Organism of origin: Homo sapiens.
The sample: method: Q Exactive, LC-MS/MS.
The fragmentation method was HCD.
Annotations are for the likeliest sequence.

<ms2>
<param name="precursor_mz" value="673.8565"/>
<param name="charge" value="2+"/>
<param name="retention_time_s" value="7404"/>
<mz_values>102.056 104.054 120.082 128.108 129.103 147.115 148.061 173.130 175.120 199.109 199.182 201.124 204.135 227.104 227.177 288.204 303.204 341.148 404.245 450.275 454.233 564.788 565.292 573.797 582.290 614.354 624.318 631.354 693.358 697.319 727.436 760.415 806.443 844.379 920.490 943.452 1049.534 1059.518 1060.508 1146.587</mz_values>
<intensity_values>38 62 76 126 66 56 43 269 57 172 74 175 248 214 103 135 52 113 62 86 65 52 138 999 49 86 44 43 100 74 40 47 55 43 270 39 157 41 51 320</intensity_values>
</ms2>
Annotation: 573.797 = y10++ | 1146.587 = y10 | 920.490 = y8 | 173.130 = a2 | 204.135 = y2 | 227.104 = internal-PE | 201.124 = b2 | 199.109 = internal-TP | 1049.534 = y9 | 341.148 = internal-PEN | 693.358 = y6 | 450.275 = y4 | 120.082 = Imm-F | 697.319 = internal-PENLQD | 129.103 = y1-H2O | 454.233 = internal-PENL | 147.115 = y1 | 806.443 = y7 | 303.204 = y3 | 564.788 = y10-H2O++ | 582.290 = internal-PENLQ | 624.318 = y11++ | 102.056 = Imm-E
What it could be:
1. VTPENLQDFVGK [99%]
Mods: none | Protein: Lon protease homolog, mitochondrial (LONP1, P36776) | Residues: 737-748 | Protein's organism: Homo sapiens | Order not fixed by the main ion series: Q7-D8